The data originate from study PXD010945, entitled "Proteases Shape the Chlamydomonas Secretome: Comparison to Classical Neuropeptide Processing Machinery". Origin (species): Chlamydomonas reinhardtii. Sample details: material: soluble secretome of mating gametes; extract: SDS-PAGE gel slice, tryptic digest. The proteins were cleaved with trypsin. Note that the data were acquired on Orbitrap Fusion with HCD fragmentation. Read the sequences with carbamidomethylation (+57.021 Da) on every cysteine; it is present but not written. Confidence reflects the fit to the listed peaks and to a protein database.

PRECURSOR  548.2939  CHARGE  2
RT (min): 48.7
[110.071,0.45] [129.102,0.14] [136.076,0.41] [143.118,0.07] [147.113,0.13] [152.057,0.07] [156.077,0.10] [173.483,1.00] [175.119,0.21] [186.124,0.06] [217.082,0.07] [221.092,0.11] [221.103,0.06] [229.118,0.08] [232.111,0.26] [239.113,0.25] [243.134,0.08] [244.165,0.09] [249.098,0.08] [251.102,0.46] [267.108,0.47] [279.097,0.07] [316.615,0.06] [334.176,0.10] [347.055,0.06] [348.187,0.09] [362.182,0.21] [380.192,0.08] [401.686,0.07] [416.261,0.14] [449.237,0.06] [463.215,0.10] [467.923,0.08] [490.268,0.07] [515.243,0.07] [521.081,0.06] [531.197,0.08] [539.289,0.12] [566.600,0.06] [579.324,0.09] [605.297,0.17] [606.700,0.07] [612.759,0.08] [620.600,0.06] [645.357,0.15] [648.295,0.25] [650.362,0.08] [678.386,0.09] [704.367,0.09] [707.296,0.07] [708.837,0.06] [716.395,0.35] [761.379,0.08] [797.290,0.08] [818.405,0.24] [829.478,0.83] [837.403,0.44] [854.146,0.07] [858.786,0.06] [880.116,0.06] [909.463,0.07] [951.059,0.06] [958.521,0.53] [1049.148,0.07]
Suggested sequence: HELAEEVIR
Posterior probability: 0.99
Could also be: none
PTMs: none
Calculated mass: 1094.5720 Da
Precursor error: +1.1 ppm
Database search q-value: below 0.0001
What each peak is: y1 +R (175.119) | y5 (645.357) | y6 +A (716.395) | y7 +L (829.478) | y8 +E (958.521) | b2 +HE (267.108) | b3 +L (380.192) | b2-H2O (249.098) | b3-H2O (362.182) | a2 (239.113) | parent-H2O(2+) (539.289) | imm. H (110.071)
Probable co-eluting peptide: DYNVDM[Oxidation]VPK [z=2] - y1 (147.113) | y2 (244.165) | b2 (279.097) | y4 (490.268) | y5 (605.297) | y6 (704.367) | y7 (818.405)